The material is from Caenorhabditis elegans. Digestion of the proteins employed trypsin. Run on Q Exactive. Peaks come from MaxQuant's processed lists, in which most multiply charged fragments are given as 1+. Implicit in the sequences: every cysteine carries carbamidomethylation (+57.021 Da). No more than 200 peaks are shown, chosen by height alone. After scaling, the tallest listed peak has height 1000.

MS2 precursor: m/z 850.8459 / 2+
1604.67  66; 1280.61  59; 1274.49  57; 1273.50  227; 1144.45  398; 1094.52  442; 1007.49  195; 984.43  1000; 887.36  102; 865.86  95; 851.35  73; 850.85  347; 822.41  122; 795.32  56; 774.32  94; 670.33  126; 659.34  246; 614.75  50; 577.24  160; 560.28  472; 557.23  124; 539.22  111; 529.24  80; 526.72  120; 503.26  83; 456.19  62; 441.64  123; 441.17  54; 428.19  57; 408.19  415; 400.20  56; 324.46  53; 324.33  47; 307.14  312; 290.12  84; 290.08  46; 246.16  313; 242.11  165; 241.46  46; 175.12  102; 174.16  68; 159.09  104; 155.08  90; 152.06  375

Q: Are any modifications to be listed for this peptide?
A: No, there is none to report.

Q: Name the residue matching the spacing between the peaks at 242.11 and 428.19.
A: Here the gap is 186.08, a match for tryptophan (W) with its residue mass of 186.08.

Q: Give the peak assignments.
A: 307.14 -> y(2), 408.19 -> y(3), 670.33 -> y(5), 887.36 -> y(7), 984.43 -> y(8), 1144.45 -> y(9), 1273.50 -> y(10), 155.08 -> b(2), 242.11 -> b(3), 428.19 -> b(4), 557.23 -> b(5), 290.12 -> y(2)-NH3, 539.22 -> b(5)-H2O, 400.20 -> a(4), 529.24 -> a(5), 577.24 -> internal PGCYV, 159.09 -> W immonium

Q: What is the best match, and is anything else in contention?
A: PGSWECPGCYVTCK
Assignment confidence: confident